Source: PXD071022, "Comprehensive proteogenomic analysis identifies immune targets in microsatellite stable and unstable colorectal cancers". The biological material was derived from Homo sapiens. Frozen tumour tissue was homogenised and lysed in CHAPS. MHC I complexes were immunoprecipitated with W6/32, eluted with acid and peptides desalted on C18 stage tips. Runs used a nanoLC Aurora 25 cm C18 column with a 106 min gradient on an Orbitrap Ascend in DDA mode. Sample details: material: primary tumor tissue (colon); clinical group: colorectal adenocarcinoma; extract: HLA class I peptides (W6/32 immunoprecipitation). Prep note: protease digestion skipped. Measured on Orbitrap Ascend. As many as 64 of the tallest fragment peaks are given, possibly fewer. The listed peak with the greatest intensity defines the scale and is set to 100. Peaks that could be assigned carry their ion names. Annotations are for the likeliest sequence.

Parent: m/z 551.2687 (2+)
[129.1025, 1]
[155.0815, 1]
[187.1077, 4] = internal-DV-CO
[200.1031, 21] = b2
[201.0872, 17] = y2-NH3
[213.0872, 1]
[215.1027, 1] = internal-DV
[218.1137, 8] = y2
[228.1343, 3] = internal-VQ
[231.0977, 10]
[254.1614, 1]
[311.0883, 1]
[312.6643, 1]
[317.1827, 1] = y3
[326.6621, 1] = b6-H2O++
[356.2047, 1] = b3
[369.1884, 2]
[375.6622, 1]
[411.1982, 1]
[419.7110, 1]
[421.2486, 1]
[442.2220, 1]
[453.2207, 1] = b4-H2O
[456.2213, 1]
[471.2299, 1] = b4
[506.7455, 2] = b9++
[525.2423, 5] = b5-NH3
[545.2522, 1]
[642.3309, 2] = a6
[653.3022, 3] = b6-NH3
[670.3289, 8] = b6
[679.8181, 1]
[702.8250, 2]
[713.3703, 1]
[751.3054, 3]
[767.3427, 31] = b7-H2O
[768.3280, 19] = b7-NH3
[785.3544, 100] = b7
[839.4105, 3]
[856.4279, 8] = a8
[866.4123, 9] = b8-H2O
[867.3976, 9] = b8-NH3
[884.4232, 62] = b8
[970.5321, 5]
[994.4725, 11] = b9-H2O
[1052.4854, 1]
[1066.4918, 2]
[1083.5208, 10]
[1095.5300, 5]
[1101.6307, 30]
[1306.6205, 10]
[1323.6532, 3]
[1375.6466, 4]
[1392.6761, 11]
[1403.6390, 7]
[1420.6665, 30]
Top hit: QARDAQDVQA [almost certain, 99%]
Formula: C43H72N16O18
Backbone bonds with an ion: 7 of 9
Source protein: Ribosome-binding protein 1 (RRBP1, Q9P2E9)
Taxon: Homo sapiens
Measured neutral mass: 1100.523 Da
Residues whose order the peaks leave open: Q1-A2, A5-Q6